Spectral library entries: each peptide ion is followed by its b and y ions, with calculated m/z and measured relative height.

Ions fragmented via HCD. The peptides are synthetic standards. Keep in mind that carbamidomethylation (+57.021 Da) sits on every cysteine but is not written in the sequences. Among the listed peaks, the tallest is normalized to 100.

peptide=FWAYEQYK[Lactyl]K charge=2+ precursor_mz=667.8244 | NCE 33
147.113	21	y1
334.155	49	b2
347.229	41	y2
405.192	11	b3
510.292	31	y3
638.351	14	y4
767.393	20	y5
930.457	43	y6
1001.494	100	y7
1187.573	7	y8

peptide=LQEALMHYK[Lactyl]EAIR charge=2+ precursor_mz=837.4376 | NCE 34
175.119	100	y1
242.150	56	b2
288.203	15	y2
359.240	14	y3
371.193	26	b3
442.230	28	b4
488.283	11	y4
494.764	15	y7^2
555.314	8	b5
560.284	9	y8^2
616.826	6	y9^2
652.345	8	y10^2
686.354	4	b6
688.399	19	y5
716.866	11	y11^2
780.896	9	y12^2
823.413	6	b7
851.462	52	y6
988.521	79	y7
1119.562	75	y8
1232.646	35	y9
1303.683	29	y10
1315.635	4	b10
1386.672	6	b11
1432.725	53	y11

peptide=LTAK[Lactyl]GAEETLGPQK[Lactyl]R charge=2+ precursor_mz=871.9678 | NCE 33
175.119	15	y1
215.139	11	b2
375.235	4	y2
486.292	4	b4
543.314	2	b5
600.346	22	y4
614.351	3	b6
657.368	63	y5
729.383	5	y12^2
743.393	2	b7
770.452	19	y6
871.500	35	y7
1000.542	32	y8
1129.585	33	y9
1200.622	21	y10
1240.642	5	b12
1257.643	100	y11
1457.759	10	y12
1528.797	11	y13

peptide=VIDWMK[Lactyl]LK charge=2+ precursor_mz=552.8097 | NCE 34
147.113	57	y1
213.160	100	b2
260.197	24	y2
328.187	8	b3
460.313	15	y3
591.353	14	y4
777.433	22	y5
892.460	23	y6
1005.544	5	y7

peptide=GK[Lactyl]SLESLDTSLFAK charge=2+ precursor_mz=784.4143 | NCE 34
147.113	14	y1
218.150	21	y2
258.145	100	b2
345.177	76	b3
365.218	41	y3
458.261	3	b4
478.302	20	y4
565.334	22	y5
587.304	3	b5
666.382	33	y6
781.409	38	y7
894.493	27	y8
981.525	75	y9
1110.568	69	y10
1223.652	34	y11
1310.684	88	y12

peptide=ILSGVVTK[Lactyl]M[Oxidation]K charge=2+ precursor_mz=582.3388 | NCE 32
147.113	22	y1
227.175	59	b2
294.148	16	y2
314.207	7	b3
347.694	1	y5^2
371.229	4	b4
397.228	1	y6^2
425.739	1	y7^2
470.297	2	b5
494.264	15	y3
525.797	3	y9^2
569.366	1	b6
595.312	29	y4
694.380	37	y5
793.449	8	y6
850.470	21	y7
937.502	100	y8
1050.586	7	y9

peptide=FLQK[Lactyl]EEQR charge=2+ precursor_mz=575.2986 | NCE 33
175.119	15	y1
261.160	16	b2
303.178	21	y2
381.193	2	y5^2
389.218	6	b3
432.220	18	y3
445.222	7	y6^2
501.764	4	y7^2
561.263	39	y4
589.334	2	b4
761.379	70	y5
847.420	1	b6
889.437	100	y6
1002.521	23	y7

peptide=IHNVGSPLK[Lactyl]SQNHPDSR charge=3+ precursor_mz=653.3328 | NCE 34
175.119	38	y1
251.150	93	b2
262.151	100	y2
365.193	50	b3
464.262	11	b4
474.231	66	y4
570.773	9	y9^2
608.315	8	b6
611.290	14	y5
675.842	42	y11^2
719.358	11	y12^2
725.333	17	y6
747.868	19	y13^2
797.403	16	y14^2
853.391	9	y7
854.424	16	y15^2
940.423	41	y8
1140.539	15	y9
1253.623	7	y10
1350.676	13	y11
1494.729	11	y13

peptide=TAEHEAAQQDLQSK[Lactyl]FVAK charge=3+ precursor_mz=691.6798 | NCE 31
147.113	78	y1
159.113	6	y3^2
173.092	36	b2
218.150	51	y2
284.622	2	b5^2
302.135	3	b3
317.218	31	y3
320.140	9	b6^2
332.705	1	y5^2
355.659	6	b7^2
376.221	5	y6^2
419.688	19	b8^2
439.194	24	b4
464.287	29	y4
483.717	3	b9^2
496.792	4	y8^2
541.231	49	b10^2
554.306	2	y9^2
568.236	25	b5
639.273	34	b6
664.403	35	y5
710.310	76	b7
751.435	100	y6
753.402	2	y13^2
805.376	7	b14^2
817.923	3	y14^2
838.369	52	b8
878.910	5	b15^2
879.493	77	y7
950.974	6	y16^2
966.428	6	b9
986.492	4	y17^2
992.578	26	y8
1081.454	70	b10
1107.604	54	y9
1194.539	11	b11
1235.663	8	y10
1322.597	1	b12
1409.629	4	b13

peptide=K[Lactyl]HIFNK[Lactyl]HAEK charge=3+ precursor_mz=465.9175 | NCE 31
147.113	100	y1
242.629	7	y4^2
276.155	8	y2
338.182	38	b2
342.687	18	y5^2
347.193	13	y3
356.692	1	b5^2
399.709	4	y6^2
451.266	19	b3
473.243	4	y7^2
484.251	20	y4
529.785	14	y8^2
560.799	18	b8^2
625.320	18	b9^2
684.367	13	y5
712.378	7	b5
798.410	5	y6
912.494	5	b6
945.479	10	y7

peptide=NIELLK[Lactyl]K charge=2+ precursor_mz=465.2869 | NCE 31
147.113	17	y1
228.134	37	b2
287.202	1	y4^2
347.229	48	y2
357.177	21	b3
408.265	4	y6^2
460.313	32	y3
470.261	4	b4
573.397	38	y4
583.345	1	b5
702.440	100	y5
815.524	5	y6

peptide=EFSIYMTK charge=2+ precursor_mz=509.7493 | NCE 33
147.113	27	y1
248.160	66	y2
271.636	1	y4^2
277.118	4	b2
364.150	1	b3
379.201	46	y3
542.264	100	y4
655.348	19	y5
742.380	52	y6
889.449	3	y7

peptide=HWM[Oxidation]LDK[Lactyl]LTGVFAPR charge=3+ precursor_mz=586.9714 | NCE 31
175.119	56	y1
272.172	41	y2
295.176	6	y5^2
324.146	100	b2
343.209	35	y3
374.211	75	y7^2
450.208	21	b6^2
490.277	98	y4
557.273	16	b8^2
584.265	14	b4
585.784	10	b9^2
588.325	7	y10^2
589.346	18	y5
635.318	4	b10^2
646.367	87	y6
699.292	20	b5
747.415	96	y7
860.499	3	y8
899.408	39	b6
1012.492	12	b7
1170.561	1	b9